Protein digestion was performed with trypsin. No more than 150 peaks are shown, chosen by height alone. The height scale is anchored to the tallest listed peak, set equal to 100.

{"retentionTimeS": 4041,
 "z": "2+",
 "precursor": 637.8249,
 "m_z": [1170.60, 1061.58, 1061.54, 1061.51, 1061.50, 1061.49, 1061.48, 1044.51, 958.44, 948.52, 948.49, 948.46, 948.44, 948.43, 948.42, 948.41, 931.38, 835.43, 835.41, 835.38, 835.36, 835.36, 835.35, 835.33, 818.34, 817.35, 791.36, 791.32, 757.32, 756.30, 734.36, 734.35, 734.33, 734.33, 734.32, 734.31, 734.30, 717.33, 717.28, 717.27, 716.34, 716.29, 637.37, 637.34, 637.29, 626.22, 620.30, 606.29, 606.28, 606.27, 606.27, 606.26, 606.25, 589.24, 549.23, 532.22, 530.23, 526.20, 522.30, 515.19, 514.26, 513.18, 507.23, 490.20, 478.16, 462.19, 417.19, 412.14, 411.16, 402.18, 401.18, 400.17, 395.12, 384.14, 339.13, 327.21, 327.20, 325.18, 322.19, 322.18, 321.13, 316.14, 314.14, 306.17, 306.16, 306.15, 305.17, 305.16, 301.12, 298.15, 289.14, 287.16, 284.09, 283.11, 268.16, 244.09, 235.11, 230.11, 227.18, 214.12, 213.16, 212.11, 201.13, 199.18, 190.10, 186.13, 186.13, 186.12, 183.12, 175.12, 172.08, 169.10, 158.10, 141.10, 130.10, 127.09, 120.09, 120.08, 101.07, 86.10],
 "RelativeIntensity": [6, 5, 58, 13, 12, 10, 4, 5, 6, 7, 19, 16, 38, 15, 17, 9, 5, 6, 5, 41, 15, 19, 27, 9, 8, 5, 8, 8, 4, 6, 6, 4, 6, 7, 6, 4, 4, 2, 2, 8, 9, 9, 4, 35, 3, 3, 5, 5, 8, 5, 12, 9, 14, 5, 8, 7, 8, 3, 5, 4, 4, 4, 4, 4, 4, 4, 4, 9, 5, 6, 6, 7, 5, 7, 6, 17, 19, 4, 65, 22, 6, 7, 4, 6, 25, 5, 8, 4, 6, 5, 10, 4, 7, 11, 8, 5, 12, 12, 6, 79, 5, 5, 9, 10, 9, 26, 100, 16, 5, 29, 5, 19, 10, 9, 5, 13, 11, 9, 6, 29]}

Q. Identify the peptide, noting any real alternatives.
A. NVIITQGNEMR [99%]

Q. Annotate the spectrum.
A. 175.12 [y1], 186.13 [a2], 214.12 [b2], 301.12 [GNE internal], 306.16 [y2], 327.20 [b3], 401.18 [TQGN internal], 417.19 [y3-H2O], 532.22 [y4-NH3], 549.23 [y4], 589.24 [y5-NH3], 606.27 [y5], 734.33 [y6], 817.35 [y7-H2O], 818.34 [y7-NH3], 835.38 [y7], 948.46 [y8], 1044.51 [y9-NH3], 1061.54 [y9]

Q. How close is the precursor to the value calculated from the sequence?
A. From the calculated m/z, 637.8297, an error of -7.5 ppm follows.

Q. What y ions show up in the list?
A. y1, y2, y4, y5, y6, y7, y8 and y9.